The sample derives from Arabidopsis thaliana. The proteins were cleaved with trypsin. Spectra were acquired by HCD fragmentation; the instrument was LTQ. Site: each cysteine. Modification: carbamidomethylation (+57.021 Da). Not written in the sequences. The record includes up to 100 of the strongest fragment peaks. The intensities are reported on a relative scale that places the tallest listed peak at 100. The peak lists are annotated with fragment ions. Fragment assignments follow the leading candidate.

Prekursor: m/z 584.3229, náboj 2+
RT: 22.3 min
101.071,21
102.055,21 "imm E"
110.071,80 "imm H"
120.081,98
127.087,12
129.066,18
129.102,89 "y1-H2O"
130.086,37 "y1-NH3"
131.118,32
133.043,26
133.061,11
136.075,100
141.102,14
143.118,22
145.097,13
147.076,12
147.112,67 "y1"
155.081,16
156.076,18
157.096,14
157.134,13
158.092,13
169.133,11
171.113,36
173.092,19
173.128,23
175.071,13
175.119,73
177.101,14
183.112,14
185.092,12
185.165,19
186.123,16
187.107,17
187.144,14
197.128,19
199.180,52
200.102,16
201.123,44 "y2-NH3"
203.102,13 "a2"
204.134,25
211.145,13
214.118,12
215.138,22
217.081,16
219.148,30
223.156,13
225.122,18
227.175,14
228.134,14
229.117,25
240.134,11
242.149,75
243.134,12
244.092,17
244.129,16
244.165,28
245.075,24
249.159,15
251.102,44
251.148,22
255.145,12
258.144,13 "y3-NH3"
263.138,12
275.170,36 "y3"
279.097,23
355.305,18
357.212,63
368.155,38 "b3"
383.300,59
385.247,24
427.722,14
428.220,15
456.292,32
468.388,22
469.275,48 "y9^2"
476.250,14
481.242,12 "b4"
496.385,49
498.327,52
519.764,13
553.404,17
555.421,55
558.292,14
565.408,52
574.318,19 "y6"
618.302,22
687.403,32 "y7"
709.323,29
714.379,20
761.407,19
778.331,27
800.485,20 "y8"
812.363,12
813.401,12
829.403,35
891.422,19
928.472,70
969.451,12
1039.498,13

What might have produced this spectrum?
1) TEHLLALDGAK	99%

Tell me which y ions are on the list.
y1, y3, y6, y7, y8 and y9.